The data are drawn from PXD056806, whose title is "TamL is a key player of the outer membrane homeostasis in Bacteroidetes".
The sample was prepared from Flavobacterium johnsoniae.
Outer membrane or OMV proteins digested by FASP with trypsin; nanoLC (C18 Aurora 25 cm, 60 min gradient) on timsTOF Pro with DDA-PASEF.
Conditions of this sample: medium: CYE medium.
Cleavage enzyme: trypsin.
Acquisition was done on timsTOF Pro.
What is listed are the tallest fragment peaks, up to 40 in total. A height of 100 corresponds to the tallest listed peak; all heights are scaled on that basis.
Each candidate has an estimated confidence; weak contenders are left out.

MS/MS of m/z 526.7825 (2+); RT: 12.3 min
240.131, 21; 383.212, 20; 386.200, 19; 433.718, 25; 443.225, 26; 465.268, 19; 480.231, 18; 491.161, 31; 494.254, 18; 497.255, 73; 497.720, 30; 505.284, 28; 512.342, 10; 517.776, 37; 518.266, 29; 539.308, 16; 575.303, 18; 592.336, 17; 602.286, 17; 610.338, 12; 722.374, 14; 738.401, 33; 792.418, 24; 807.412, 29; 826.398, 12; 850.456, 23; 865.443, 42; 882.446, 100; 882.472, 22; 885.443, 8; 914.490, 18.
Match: GIGSQLNHAR
Estimated confidence: 0.99
Mods: none
Theoretical neutral mass: 1051.5523 Da
Backbone bonds with an ion: 6 of 9
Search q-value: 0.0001
Measured neutral mass: 1051.550 Da
Fragment matches:
383.21  y_3
497.26  y_4
610.34  y_5
738.40  y_6
882.45  y_8
443.23  b_5
807.41  b_8
480.23  y_4-NH3
517.78  prec-H2O++
518.27  prec-NH3++
386.20  internal IGSQ